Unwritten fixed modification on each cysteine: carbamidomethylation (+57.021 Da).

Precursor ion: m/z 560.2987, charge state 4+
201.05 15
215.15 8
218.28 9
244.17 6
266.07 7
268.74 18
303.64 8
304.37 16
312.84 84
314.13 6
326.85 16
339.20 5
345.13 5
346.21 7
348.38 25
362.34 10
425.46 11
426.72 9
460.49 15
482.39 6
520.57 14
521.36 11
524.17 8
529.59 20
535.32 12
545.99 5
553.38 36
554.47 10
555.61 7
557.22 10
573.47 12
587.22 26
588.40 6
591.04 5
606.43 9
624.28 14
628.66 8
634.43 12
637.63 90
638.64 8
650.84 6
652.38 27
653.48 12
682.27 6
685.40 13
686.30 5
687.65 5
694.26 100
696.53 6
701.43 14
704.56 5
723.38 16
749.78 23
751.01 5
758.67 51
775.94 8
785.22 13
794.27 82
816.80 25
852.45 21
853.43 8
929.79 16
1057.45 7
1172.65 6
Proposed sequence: KHTDAVAELTDQLDQLNKAK - near certain
Mods: none; Chemical formula: C95H160N28O34; Theoretical neutral mass: 2237.1652 Da; Error: +0.2 ppm; Cleavages seen: 14 of 19; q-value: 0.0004; Protein: Myosin-4 (unc-54, P02566); Residues: 1204-1223; Protein's organism: Caenorhabditis elegans; Precursor neutral mass: 2237.166 Da; Order not shown by the fragments: K1-H2, T3-D4, D11-Q12, L13-D14, A19-K20
Fragment matches:
y(12)^2: 694.26
y(11)^2: 637.63
y(14)^2: 794.27
y(13)^2: 758.67
b(5): 553.38
b(6): 652.38
y(10)^2: 587.22
b(8): 852.45
b(6)^2: 326.85
b(7): 723.38
y(8): 929.79
y(4): 460.49
y(6): 701.43
y(14)-H2O^2: 785.22
b(5)-H2O: 535.32
b(6)-H2O: 634.43
y(5): 573.47
b(6) iso1: 653.48
y(11)^3: 425.46
b(5) iso1: 554.47
b(7)^2: 362.34
y(2): 218.28
b(8)^2: 426.72
b(8) iso1: 853.43
y(3): 346.21
b(2): 266.07
b(4): 482.39
y(10): 1172.65
a(3): 339.20

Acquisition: The sample was sourced from Caenorhabditis elegans. The study profiles the amyloid proteome of Caenorhabditis elegans, comparing wild-type (N2) worms with an mstr strain. Amyloids were enriched from young adult worms and analysed by bottom-up proteomics. Young adult worms homogenized in NP-40 lysis buffer, Benzonase-treated; insoluble pellet washed, amyloids recovered in water washes and salted out with 200 mM NaCl; trypsin and chymotrypsin digestion; Orbitrap Fusion Lumos LC-MS/MS. Experimental condition: strain: N2; genotype: wild type; material: whole worms; time: young adult; extract: amyloid enrichment (water-recovered, NaCl-precipitated insoluble fraction). Protein cleavage by trypsin. These are HCD spectra acquired on Orbitrap Fusion Lumos. Low-resolution MS/MS; allow 0.5 m/z on fragment masses.